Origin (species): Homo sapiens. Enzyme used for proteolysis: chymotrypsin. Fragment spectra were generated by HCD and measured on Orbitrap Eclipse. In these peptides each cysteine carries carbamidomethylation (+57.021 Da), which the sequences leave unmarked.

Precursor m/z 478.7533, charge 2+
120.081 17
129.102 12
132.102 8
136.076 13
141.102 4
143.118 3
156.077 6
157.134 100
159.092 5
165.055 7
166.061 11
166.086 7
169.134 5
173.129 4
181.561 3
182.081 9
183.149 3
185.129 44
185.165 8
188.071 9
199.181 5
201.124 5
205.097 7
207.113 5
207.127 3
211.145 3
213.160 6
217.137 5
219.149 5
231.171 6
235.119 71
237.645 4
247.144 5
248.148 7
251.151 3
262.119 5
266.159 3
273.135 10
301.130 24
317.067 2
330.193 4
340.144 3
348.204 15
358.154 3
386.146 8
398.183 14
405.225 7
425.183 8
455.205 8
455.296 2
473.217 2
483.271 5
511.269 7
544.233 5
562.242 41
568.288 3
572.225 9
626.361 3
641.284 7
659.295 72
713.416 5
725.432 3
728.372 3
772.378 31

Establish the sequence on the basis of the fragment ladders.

Precursor m/z 478.7533 at 2+ works out to 955.492 Da neutral mass.

y fragments, read from the C-terminus, starting with one water and one proton (19.018):
y1 205.097: +186.079 = W
y2 262.119: +57.022 = G
y3 425.183: +163.064 = Y
y4 562.242: +137.059 = H
y5 659.295: +97.053 = P
y6 772.378: +113.083 = L/I
Step from the last y ion to MH+: 184.12 = tentatively A + L/I, order unknown

The steps fix [gap 184.12]LPHYGW, where a mass stands for residues that they leave open. L is written for L/I.

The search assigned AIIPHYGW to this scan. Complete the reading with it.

Gap 184.12 -> AI (184.121)
Its calculated mass is 955.492 Da, and the precursor gives 955.492.

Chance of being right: 99%
Peak identities: 205.10 is y1; 262.12 is y2; 425.18 is y3; 562.24 is y4; 659.30 is y5; 772.38 is y6; 185.13 is b2; 544.23 is y4-H2O; 157.13 is a2; 183.15 is internal-IP-CO; 211.15 is internal-IP; 235.12 is internal-PH; 273.14 is internal-HY-CO; 301.13 is internal-HY; 348.20 is internal-IPH; 358.15 is internal-HYG; 398.18 is internal-PHY; 455.21 is internal-PHYG; 511.27 is internal-IPHY; 136.08 is imm. Y; 159.09 is imm. W